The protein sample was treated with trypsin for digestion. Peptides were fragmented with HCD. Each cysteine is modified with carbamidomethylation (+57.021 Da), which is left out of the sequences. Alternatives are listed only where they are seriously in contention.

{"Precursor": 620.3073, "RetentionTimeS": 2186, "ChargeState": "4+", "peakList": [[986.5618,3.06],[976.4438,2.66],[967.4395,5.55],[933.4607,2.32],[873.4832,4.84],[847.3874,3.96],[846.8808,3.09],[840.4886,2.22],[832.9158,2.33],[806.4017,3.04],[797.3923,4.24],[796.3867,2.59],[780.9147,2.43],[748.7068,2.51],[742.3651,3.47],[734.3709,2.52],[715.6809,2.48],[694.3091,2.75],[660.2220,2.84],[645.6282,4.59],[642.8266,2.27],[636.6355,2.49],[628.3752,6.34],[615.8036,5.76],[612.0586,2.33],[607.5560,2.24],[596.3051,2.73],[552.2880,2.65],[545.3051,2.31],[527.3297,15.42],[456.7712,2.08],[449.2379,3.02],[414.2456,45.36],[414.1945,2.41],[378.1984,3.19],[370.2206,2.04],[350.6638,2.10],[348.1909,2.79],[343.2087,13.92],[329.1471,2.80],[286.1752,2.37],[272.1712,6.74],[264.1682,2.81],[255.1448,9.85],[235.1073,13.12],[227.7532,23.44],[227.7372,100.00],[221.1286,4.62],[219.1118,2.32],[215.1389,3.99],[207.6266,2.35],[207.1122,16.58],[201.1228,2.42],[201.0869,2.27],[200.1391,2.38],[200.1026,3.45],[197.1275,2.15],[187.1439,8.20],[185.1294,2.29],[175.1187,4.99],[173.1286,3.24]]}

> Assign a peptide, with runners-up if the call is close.
YALTFAEAQEACHLSSATIAAPR - 0.99

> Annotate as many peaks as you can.
- 175.12: y1
- 272.17: y2
- 343.21: y3
- 414.25: y4
- 207.63: y4(2+)
- 527.33: y5
- 264.17: y5(2+)
- 628.38: y6
- 873.48: y9
- 986.56: y10
- 742.37: y14(2+)
- 806.40: y15(2+)
- 748.71: y21(3+)
- 235.11: b2
- 348.19: b3
- 449.24: b4
- 596.31: b5
- 796.39: b7
- 846.88: b15(2+)
- 976.44: b18(2+)
- 255.14: y2-NH3
- 797.39: y15-H2O(2+)
- 832.92: y16-H2O(2+)
- 967.44: b18-H2O(2+)
- 207.11: a2
- 615.80: parent-H2O(4+)
- 173.13: internal-LS-CO
- 185.13: internal-AL
- 187.14: internal-LT-CO
- 197.13: internal-LT-H2O
- 200.10: internal-AQ
- 201.09: internal-AE
- 201.12: internal-LS
- 215.14: internal-LT
- 219.11: internal-FA
- 286.18: internal-ALT
- 329.15: internal-EAQ
- 847.39: b15(2+) iso1

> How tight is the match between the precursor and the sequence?
The error is -0.3 ppm, given a calculated m/z of 620.3075.